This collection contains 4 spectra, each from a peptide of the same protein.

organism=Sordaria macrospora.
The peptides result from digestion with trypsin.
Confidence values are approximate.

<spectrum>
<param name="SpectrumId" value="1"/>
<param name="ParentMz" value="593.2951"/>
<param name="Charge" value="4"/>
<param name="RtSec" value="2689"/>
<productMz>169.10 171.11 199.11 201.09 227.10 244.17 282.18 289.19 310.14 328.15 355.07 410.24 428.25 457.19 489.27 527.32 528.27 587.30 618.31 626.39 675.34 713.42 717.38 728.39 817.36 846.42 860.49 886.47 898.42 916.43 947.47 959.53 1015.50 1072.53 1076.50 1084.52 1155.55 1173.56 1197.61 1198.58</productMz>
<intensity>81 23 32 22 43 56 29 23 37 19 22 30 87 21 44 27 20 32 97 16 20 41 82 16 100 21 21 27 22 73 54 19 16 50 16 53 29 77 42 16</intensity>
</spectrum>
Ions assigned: 289.19 -> y3, 489.27 -> y5, 618.31 -> y6, 717.38 -> y7, 846.42 -> y8, 947.47 -> y9, 1173.56 -> y11, 201.09 -> b2, 817.36 -> b7, 916.43 -> b8, 1084.52 -> b10, 1197.61 -> b11, 1155.55 -> y11-H2O, 898.42 -> b8-H2O, 169.10 -> PA internal, 199.11 -> PE-CO internal, 227.10 -> PE internal, 282.18 -> PAI internal, 310.14 -> PET-H2O internal, 328.15 -> PET internal, 457.19 -> PETE internal
Top hit: AEEKTEEVPAIPETEVEAEAAK
ID confidence: very high
Probably mixed in: IREEFPDRM[+15.9949]M[+15.9949]ATFSVVPSPK (4+), giving 244.17 -> y2, 428.25 -> y4, 527.32 -> y5, 626.39 -> y6, 675.34 -> b5, 713.42 -> y7, 860.49 -> y8

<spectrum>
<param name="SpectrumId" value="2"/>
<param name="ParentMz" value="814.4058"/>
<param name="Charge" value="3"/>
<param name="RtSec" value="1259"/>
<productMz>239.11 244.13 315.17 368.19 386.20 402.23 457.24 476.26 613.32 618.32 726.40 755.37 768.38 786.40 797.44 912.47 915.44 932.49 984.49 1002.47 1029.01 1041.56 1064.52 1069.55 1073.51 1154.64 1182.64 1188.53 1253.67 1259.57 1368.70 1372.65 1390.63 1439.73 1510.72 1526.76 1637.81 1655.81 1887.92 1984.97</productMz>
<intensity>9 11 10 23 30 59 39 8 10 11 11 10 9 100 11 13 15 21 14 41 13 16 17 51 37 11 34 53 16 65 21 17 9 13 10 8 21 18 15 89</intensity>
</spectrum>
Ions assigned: 402.23 -> y4, 786.40 -> y8, 915.44 -> y9, 1002.47 -> y10, 1073.51 -> y11, 1188.53 -> y12, 1259.57 -> y13, 1372.65 -> y14, 1887.92 -> y19, 1984.97 -> y20, 315.17 -> b3, 386.20 -> b4, 457.24 -> b5, 932.49 -> b10, 1069.55 -> b11, 1182.64 -> b12, 1253.67 -> b13, 1368.70 -> b14, 1439.73 -> b15, 1526.76 -> b16, 1655.81 -> b17, 768.38 -> y8-H2O, 984.49 -> y20-NH3²⁺, 368.19 -> b4-H2O, 1637.81 -> b17-H2O, 1041.56 -> a11, 1154.64 -> a12, 244.13 -> DK internal, 476.26 -> PHGAI internal, 613.32 -> PHGAIH internal
Top hit: ADKAAPHGAIHLADASEPATDGPTK
ID confidence: very high

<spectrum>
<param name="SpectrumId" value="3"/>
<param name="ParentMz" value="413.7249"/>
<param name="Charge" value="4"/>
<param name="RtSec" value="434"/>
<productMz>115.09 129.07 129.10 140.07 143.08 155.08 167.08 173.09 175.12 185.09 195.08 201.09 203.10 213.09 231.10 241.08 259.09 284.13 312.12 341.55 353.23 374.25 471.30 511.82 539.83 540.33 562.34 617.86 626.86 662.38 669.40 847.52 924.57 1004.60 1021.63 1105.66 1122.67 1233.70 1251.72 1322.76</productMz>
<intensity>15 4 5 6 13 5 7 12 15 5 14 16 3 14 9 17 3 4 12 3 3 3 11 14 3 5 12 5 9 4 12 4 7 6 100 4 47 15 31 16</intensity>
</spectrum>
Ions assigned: 175.12 -> y1, 374.25 -> y3, 471.30 -> y4, 669.40 -> y6, 924.57 -> y8, 1021.63 -> y9, 1122.67 -> y10, 1251.72 -> y11, 1322.76 -> y12, 259.09 -> b2, 1004.60 -> y9-NH3, 1233.70 -> y11-H2O, 241.08 -> b2-H2O, 312.12 -> b3-H2O, 231.10 -> a2, 115.09 -> AA-CO internal, 143.08 -> AA internal, 173.09 -> EA-CO internal, 201.09 -> EA internal, 353.23 -> PVR internal
Top hit: EEAAETPVRPTPAKR
ID confidence: very high

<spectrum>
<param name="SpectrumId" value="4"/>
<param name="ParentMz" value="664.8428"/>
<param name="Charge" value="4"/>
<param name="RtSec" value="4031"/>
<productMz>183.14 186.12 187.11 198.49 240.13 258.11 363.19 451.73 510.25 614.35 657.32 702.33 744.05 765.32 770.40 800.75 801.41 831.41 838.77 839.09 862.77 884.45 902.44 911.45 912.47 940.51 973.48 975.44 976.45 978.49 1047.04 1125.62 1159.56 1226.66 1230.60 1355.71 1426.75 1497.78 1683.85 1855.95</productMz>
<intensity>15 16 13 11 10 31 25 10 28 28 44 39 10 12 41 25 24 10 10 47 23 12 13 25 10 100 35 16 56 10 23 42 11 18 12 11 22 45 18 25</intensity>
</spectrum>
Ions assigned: 363.19 -> y3, 510.25 -> y4, 657.32 -> y5, 770.40 -> y6, 940.51 -> y8, 1125.62 -> y10, 1226.66 -> y11, 1355.71 -> y12, 1426.75 -> y13, 1497.78 -> y14, 1683.85 -> y15, 1855.95 -> y17, 258.11 -> b3, 702.33 -> b7, 902.44 -> b9, 451.73 -> b9²⁺, 973.48 -> b10, 1159.56 -> b11, 1230.60 -> b12, 186.12 -> GK internal
Top hit: AADVAHHVTAWAAETGKGLLFFSEK
ID confidence: very high

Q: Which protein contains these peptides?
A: PH domain-containing protein (SMACR_00211, A0A8S9A1B3).

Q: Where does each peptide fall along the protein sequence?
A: AADVAHHVTAWAAETGKGLLFFSEK (124-148), ADKAAPHGAIHLADASEPATDGPTK (149-173), EEAAETPVRPTPAKR (324-338), AEEKTEEVPAIPETEVEAEAAK (473-494).

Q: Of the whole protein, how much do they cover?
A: Out of 541 residues, 87; that is 16%.